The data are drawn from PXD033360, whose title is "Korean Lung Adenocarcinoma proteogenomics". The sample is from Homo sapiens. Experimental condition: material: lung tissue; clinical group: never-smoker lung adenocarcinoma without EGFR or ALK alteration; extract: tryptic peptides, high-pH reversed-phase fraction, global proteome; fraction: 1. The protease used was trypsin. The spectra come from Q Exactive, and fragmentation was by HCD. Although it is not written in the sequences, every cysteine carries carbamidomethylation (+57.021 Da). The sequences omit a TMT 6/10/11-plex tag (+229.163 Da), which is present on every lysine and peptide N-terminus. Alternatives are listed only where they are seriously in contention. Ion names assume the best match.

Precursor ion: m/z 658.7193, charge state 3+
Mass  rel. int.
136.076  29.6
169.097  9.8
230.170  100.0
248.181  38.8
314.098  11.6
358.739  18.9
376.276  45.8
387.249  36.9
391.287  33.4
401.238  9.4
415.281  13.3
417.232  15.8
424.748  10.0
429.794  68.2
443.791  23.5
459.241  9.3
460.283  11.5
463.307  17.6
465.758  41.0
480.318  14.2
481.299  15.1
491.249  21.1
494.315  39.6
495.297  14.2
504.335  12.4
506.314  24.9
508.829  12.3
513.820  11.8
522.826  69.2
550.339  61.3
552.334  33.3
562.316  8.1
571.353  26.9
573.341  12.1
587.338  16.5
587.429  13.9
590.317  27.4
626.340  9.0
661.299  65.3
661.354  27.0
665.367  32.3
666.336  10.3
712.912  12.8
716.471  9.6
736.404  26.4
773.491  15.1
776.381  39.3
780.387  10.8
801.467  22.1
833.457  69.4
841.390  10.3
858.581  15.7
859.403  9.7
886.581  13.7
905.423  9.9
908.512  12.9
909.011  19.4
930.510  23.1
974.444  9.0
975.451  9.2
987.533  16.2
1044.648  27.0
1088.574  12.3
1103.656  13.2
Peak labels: {"internal-PA": 169.097, "tag ion": 230.170, "b2²⁺": 358.739, "y1": 376.276, "b3²⁺": 387.249, "y6²⁺": 417.232, "b4²⁺": 443.791, "y2": 463.307, "y7²⁺": 465.758, "b5²⁺": 494.315, "b6-H2O²⁺": 513.820, "b6²⁺": 522.826, "y3": 550.339, "b7²⁺": 571.353, "b1": 587.429, "y4": 665.367, "b10²⁺": 712.912, "b2": 716.471, "y5": 736.404, "b3": 773.491, "y6": 833.457, "a4": 858.581, "b4": 886.581, "y7": 930.510, "y8": 987.533, "b6": 1044.648, "y9": 1088.574}
Peptide: KEGITGPPADSSK [0.99]
Chemical formula: C78[13C]12H151N18[15N]3O27 | Explained intensity: 53% | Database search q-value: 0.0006 | Precursor neutral mass: 1973.136 Da | Order not fixed by the main ion series: none